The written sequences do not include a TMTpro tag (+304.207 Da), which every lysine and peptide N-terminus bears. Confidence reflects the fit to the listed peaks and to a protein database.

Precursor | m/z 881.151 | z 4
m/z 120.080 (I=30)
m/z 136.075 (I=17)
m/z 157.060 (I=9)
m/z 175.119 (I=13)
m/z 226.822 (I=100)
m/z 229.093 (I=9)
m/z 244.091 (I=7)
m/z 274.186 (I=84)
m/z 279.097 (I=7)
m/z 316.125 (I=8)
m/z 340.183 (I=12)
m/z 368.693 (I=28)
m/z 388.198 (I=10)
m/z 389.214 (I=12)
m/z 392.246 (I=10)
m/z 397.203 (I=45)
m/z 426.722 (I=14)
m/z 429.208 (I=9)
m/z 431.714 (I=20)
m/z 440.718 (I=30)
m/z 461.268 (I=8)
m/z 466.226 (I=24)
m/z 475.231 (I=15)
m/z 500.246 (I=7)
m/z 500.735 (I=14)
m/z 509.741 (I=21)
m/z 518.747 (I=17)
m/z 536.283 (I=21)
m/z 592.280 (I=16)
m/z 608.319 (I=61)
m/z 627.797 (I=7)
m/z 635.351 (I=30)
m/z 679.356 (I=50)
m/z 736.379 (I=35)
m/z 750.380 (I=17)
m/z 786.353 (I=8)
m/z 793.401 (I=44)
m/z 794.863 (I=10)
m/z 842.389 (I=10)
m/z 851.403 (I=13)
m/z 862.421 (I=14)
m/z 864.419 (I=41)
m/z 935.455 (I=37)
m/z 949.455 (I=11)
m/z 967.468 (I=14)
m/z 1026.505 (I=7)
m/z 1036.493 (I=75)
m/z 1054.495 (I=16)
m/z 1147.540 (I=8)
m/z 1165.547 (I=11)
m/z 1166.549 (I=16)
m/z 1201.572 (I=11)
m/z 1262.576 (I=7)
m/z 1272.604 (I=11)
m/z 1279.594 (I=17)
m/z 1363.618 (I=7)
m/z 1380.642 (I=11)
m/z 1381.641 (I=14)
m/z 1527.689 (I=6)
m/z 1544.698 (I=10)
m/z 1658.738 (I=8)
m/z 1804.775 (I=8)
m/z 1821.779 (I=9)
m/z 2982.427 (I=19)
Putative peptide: SSEAGGSSSFASNNIYDYTNETANDVFDVR
Chance of being right: 99%
Chemical formula: C143[13C]7H222N38[15N]2O58
Monoisotopic mass: 3520.5827 Da
Explained intensity: 63%
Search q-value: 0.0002
Measured neutral mass: 3520.575 Da
Fragment ions:
immonium F: 120.08
immonium Y: 136.08
y1: 175.12
internal NN: 229.09
internal NE: 244.09
y2: 274.19
internal YD: 279.10
internal SNN: 316.13
y3: 389.21
b1: 392.25
internal SNNI: 429.21
b2-H2O: 461.27
y4: 536.28
b3: 608.32
y5: 635.35
b4: 679.36
b5: 736.38
y6: 750.38
b6: 793.40
b7-H2O: 862.42
y7: 864.42
y8: 935.46
b8-H2O: 949.46
b8: 967.47
a9: 1026.51
y9: 1036.49
b9: 1054.50
y10-H2O: 1147.54
y10: 1165.55
b10: 1201.57
y11-NH3: 1262.58
b11: 1272.60
y11: 1279.59
y12-NH3: 1363.62
y12: 1380.64
y12 isotope: 1381.64
y14: 1658.74
y15-NH3: 1804.78
y15: 1821.78

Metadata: The peptides result from digestion with trypsin. These spectra were measured on Orbitrap Fusion Lumos.